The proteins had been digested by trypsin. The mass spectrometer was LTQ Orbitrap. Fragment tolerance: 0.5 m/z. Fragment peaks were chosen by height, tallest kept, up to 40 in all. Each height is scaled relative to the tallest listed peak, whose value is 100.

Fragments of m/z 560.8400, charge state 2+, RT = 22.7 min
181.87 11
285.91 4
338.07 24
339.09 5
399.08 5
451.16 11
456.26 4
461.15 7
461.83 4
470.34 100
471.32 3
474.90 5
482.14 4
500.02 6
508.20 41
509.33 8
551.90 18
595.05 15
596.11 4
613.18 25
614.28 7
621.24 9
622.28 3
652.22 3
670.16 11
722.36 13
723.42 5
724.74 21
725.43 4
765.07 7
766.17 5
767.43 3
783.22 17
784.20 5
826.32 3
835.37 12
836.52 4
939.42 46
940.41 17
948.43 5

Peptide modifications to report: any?
None to report.

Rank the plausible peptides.
TAILTLGIRY
Reliability: confident, 99%

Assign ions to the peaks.
181.87 is y1, 285.91 is b3, 338.07 is y2, 399.08 is b4, 451.16 is y3, 470.34 is b9 2+, 474.90 is y8 2+, 482.14 is b5-H2O, 500.02 is b5, 508.20 is y4, 509.33 is y4 isotope, 551.90 is p-H2O 2+, 595.05 is b6-H2O, 596.11 is b6-H2O isotope, 613.18 is b6, 614.28 is b6 isotope, 621.24 is y5, 622.28 is y5 isotope, 652.22 is b7-H2O, 670.16 is b7, 722.36 is y6, 723.42 is y6 isotope, 783.22 is b8, 784.20 is b8 isotope, 835.37 is y7, 836.52 is y7 isotope, 939.42 is b9, 940.41 is b9 isotope, 948.43 is y8